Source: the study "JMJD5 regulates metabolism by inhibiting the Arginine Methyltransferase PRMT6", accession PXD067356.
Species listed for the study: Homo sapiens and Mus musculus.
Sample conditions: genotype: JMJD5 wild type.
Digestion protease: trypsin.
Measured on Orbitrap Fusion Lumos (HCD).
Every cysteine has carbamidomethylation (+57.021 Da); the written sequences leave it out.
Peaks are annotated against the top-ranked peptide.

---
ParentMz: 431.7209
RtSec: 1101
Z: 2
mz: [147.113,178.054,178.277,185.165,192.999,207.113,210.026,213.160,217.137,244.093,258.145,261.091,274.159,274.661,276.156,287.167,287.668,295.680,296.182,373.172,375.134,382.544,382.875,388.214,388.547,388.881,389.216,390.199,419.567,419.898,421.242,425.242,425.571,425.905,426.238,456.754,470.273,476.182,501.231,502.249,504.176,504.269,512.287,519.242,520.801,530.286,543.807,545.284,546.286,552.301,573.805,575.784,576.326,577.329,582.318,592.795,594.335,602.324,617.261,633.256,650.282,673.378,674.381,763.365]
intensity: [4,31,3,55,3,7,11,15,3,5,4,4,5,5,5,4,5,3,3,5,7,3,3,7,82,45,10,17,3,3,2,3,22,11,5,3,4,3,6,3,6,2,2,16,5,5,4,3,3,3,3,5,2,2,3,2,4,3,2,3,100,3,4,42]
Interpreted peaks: y_5 = 650.282, a_2 = 185.165, y_6 = 763.365, y_3 = 390.199, y_4 = 519.242, b_2 = 213.160, int. MEN = 375.134, y_4-H2O = 501.231, int. MENE = 504.176, y_2 = 276.156, y_3-NH3 = 373.172, int. EN = 244.093, int. ME = 261.091, y_2-H2O = 258.145, y_1 = 147.113, y_5-NH3 = 633.256
Ranked matches: {"VLMENEK": "99%"}
Mods: none | Formula: C36H63N9O13S | Matched intensity: 45% | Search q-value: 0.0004 | Measured neutral mass: 861.427 Da